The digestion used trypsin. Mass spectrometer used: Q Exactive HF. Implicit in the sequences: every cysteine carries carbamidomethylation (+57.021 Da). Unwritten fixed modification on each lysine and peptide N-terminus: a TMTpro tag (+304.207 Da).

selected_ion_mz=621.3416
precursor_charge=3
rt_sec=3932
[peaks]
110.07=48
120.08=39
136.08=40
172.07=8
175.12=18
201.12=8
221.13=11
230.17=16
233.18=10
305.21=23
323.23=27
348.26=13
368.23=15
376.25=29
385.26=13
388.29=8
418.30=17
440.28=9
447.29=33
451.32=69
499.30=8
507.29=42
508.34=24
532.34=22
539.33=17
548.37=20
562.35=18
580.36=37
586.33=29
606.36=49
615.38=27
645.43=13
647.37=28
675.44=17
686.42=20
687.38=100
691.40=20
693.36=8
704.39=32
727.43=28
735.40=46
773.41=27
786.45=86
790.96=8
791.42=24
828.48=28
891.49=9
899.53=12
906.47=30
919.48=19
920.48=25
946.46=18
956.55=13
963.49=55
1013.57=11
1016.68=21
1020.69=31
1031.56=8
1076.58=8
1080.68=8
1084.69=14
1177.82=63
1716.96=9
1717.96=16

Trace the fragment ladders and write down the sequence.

Taking the precursor at m/z 621.3416 with its charge of 3+, we get a neutral mass of 1861.003 Da.

y ions in order from the C-terminus, measured from water plus a proton (19.018):
y1 175.12: +156.10 = R
y3 385.26: +210.14 = maybe L/I + P; order not shown
y4 499.30: +114.04 = N
y5 586.33: +87.03 = S
y6 687.38: +101.05 = T
y7 786.45: +99.07 = V
y8 899.53: +113.08 = L/I
y9 956.55: +57.02 = G
y10 1013.57: +57.02 = G
What remains between the final y ion and the whole peptide (MH+)? 848.44 = a stretch of undetermined residues

b series, read from the N-terminus, beginning at a proton (1.007):
b1 376.25: +375.24 = A with the terminal +304.21
b2 507.29: +131.04 = M
b3 606.36: +99.07 = V
b4 735.40: +129.04 = E
b6 906.47: +171.07 = maybe G + N; order not shown
b7 963.49: +57.02 = G
b8 1076.58: +113.09 = L/I

Between the cleavages of b 735.40 and y 1013.57, by the precursor mass: 114.05 = N

These steps get as far as AMVENGGLVTSN[210.14]R, leaving the gaps open. Leu and Ile weigh the same, so both are written L.

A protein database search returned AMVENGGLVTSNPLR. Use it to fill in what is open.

210.14: PL, 210.137 by calculation
Whole peptide: calculated 1861.005 Da, measured 1861.003.

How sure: firm
Fragment matches: 175.12 (y1) | 305.21 (intact tag) | 348.26 (a1) | 368.23 (y3-NH3) | 376.25 (b1) | 385.26 (y3) | 499.30 (y4) | 507.29 (b2) | 586.33 (y5) | 606.36 (b3) | 687.38 (y6) | 735.40 (b4) | 786.45 (y7) | 899.53 (y8) | 906.47 (b6) | 946.46 (b7-NH3) | 956.55 (y9) | 963.49 (b7) | 1013.57 (y10) | 1076.58 (b8)
Likely co-fragmented peptide: LNDGSQITFEK (3+, m/z 620.68): 451.32 (y1) | 532.34 (b2) | 580.36 (y2) | 647.37 (b3) | 704.39 (b4) | 727.43 (y3) | 791.42 (b5) | 828.48 (y4) | 919.48 (b6)